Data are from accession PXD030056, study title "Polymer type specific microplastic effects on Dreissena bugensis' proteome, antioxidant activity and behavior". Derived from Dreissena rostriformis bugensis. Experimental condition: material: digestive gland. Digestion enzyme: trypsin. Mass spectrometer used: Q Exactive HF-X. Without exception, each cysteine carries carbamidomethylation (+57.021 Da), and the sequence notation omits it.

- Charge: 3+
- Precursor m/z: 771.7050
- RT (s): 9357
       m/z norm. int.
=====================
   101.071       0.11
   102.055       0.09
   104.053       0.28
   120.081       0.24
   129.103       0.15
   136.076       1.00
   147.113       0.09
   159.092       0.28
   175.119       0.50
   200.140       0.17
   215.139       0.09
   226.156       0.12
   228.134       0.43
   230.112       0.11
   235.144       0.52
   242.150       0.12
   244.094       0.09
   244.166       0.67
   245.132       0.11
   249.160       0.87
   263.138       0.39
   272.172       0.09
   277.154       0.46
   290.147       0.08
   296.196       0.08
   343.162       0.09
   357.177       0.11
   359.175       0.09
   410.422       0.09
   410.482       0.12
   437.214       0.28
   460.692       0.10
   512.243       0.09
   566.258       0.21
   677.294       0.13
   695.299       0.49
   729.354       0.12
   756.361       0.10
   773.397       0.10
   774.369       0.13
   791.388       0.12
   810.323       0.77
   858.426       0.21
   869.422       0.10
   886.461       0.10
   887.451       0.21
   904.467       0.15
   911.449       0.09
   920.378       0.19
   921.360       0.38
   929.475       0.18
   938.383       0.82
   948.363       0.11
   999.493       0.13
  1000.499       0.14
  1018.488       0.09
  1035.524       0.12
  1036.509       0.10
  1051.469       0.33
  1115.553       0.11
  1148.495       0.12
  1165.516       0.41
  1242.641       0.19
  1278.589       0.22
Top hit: VYLNAETLMLNIQDEEFDR (very strong)
Elemental formula: C101H157N25O35S; Theoretical neutral mass: 2312.0995 Da; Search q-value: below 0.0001; Protein match: Uncharacterized protein (DPMN_130407, A0A9D4H4M4); Position in protein: 30-48
Fragment ions:
175.119 → y1
290.147 → y2
437.214 → y3
566.258 → y4
695.299 → y5
810.323 → y6
938.383 → y7
1051.469 → y8
1165.516 → y9
1278.589 → y10
263.138 → b2
791.388 → b7
904.467 → b8
1035.524 → b9
677.294 → y5-H2O
920.378 → y7-H2O
921.360 → y7-NH3
460.692 → y7-H2O^2
1148.495 → y9-NH3
245.132 → b2-H2O
773.397 → b7-H2O
774.369 → b7-NH3
886.461 → b8-H2O
887.451 → b8-NH3
1018.488 → b9-NH3
235.144 → a2
200.140 → internal-LN-CO
215.139 → internal-TL
228.134 → internal-LN
242.150 → internal-IQ
244.094 → internal-QD
249.160 → internal-YL-CO
277.154 → internal-YL
357.177 → internal-IQD
359.175 → internal-MLN
101.071 → imm. Q
102.055 → imm. E
104.053 → imm. M
120.081 → imm. F
136.076 → imm. Y